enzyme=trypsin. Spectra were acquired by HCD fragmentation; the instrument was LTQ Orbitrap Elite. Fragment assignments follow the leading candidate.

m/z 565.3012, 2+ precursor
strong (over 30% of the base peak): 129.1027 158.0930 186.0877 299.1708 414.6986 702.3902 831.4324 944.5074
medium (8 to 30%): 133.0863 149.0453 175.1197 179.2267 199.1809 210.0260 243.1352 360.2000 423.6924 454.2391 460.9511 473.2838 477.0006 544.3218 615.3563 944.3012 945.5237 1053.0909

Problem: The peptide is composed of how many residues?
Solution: It has 11 residues.

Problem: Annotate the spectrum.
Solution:
a2: 158.09
y1: 175.12
b2: 186.09
int. LE: 243.14
b3: 299.17
y3: 360.20
y4: 473.28
y5: 544.32
y6: 615.36
y7: 702.39
y8: 831.43
y9: 944.51

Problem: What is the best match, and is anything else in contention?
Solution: NALESAALNAR
ID confidence: high, 99%
Competing matches: n/a

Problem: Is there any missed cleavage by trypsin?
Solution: No.

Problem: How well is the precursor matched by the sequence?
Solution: theoretical_mz=565.3016; error=-0.8 ppm.

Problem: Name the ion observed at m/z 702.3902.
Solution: The m/z 702.3902 peak is y7, meaning the last 7 residues (SAALNAR), charge 1+.